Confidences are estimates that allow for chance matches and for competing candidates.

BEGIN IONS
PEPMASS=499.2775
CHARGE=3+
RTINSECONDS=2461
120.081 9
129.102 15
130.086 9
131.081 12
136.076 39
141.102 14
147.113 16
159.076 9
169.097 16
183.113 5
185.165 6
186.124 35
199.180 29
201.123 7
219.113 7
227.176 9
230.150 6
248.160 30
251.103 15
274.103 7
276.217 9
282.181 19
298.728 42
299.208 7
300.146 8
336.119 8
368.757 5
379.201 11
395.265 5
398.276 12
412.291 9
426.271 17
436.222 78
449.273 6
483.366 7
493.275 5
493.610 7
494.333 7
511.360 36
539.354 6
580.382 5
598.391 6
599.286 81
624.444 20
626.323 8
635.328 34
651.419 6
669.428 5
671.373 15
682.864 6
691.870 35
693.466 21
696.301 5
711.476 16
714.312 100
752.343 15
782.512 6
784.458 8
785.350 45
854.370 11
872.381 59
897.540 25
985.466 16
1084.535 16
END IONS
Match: ILK(+57.02)VLSADYGMTK (0.90)
Modified residues: carbamidomethylation on K3
Chemical formula: C67H114N16O20S
Precursor error: -0.6 ppm
Intensity explained: 78%
Cleavages seen: 12 of 12
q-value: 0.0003
Source protein: Condensin complex subunit 1 (dpy-28, Q9U2M1)
Residues: 276-288
Organism: Caenorhabditis elegans
Measured neutral mass: 1494.811 Da
Peak annotations:
mz,ion
129.102,y1-H2O
130.086,y1-NH3
131.081,internal SA-CO
136.076,Imm-Y
147.113,y1
159.076,internal SA
183.113,internal LS-H2O
199.180,a2
201.123,internal LS
227.176,b2
230.150,y2-H2O
248.160,y2
274.103,internal SAD
299.208,internal LK(+57.02)
300.146,y5 2+
336.119,internal DYG
379.201,y3
395.265,b3-NH3
398.276,internal LK(+57.02)V
412.291,b3
436.222,y4
449.273,b8 2+
483.366,a4
493.275,p-H2O 3+
493.610,p-H2O 3+ isotope
494.333,b4-NH3
511.360,b4
599.286,y5
624.444,b5
626.323,y11-H2O 2+
635.328,y11 2+
682.864,y12-H2O 2+
691.870,y12 2+
693.466,b6-H2O
696.301,y6-H2O
711.476,b6
714.312,y6
782.512,b7
785.350,y7
854.370,y8-H2O
872.381,y8
897.540,b8
985.466,y9
1084.535,y10

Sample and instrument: Species: Caenorhabditis elegans. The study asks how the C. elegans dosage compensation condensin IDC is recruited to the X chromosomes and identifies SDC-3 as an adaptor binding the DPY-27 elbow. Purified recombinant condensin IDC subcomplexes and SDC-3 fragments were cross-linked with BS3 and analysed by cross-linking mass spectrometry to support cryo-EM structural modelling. Recorded for this sample: treatment: BS3 cross-linking; dose: 0.5 mM BS3; extract: in-gel trypsin digest of cross-linked bands. The proteins were cleaved with trypsin. Spectra were acquired on Orbitrap Ascend.